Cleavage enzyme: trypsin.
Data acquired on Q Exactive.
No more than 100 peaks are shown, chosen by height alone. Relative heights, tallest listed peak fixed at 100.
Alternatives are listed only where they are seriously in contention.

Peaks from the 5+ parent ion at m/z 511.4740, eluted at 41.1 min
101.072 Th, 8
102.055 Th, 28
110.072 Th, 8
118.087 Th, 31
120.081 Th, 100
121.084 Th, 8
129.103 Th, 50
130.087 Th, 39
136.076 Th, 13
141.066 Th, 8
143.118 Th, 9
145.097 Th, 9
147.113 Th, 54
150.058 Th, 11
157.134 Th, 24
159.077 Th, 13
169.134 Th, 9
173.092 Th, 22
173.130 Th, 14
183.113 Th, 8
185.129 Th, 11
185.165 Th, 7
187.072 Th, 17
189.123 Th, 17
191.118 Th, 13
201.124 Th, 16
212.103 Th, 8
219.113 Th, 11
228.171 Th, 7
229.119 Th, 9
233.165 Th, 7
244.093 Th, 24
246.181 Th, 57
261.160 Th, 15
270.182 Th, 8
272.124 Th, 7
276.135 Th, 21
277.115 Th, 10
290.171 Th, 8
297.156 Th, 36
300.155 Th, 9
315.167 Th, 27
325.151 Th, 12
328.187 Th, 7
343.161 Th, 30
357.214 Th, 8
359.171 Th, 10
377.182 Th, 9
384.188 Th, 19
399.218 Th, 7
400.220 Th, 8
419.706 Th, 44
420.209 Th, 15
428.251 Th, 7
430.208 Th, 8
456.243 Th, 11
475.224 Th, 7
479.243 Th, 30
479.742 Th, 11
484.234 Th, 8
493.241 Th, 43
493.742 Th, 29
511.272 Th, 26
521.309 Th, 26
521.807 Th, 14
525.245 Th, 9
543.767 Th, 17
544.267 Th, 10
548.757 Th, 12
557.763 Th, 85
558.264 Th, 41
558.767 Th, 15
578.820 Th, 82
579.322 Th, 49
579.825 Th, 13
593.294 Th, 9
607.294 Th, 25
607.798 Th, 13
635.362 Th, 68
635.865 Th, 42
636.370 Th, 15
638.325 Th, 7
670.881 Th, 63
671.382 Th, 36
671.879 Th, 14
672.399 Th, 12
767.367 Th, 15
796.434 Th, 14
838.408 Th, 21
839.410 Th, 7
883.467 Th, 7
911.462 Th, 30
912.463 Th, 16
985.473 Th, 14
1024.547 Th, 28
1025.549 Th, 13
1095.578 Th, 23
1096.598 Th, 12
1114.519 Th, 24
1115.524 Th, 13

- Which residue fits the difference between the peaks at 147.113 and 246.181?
  The observed gap, 99.068, agrees with the residue mass of valine (V), 99.068.

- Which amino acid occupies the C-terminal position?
  Residue: lysine (K).

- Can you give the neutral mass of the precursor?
  Applying (m/z − 1.00728) × 5 yields 2552.334 Da.

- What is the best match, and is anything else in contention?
    SGKDHLEAFEVALDNVRPTVEVK (99%)

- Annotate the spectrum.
  102.055 E immonium, 110.072 H immonium, 120.081 F immonium, 121.084 F immonium iso1, 129.103 y1-H2O, 130.087 y1-NH3, 147.113 y1, 157.134 int AL-CO, 173.130 int TV-CO, 183.113 int TV-H2O, 185.129 int AL, 191.118 int AF-CO, 201.124 int TV, 219.113 int AF, 228.171 y2-H2O, 229.119 int EV, 246.181 y2, 300.155 int EVA, 328.187 y6-NH3++, 357.214 y3-H2O, 384.188 b7++, 419.706 b8++, 420.209 b8++ iso1, 484.234 b9-H2O++, 493.241 b9++, 493.742 b9++ iso1, 521.309 y9++, 521.807 y9++ iso1, 525.245 b5, 548.757 b10-H2O++, 557.763 b10++, 558.264 b10++ iso1, 558.767 b10++ iso2, 578.820 y10++, 579.322 y10++ iso1, 579.825 y10++ iso2, 607.294 b11++, 607.798 b11++ iso1, 635.362 y11++, 635.865 y11++ iso1, 636.370 y11++ iso2, 638.325 b6, 670.881 y12++, 671.382 y12++ iso1, 671.879 y12++ iso2, 672.399 y6, 767.367 b7, 838.408 b8, 839.410 b8 iso1, 985.473 b9, 1114.519 b10, 1115.524 b10 iso1
Probable second peptide in the scan: ADGVIFQTAV/2 at m/z 510.77, with 118.087 y1, 187.072 b2, 189.123 y2, 244.093 b3, 290.171 y3, 343.161 b4, 456.243 b5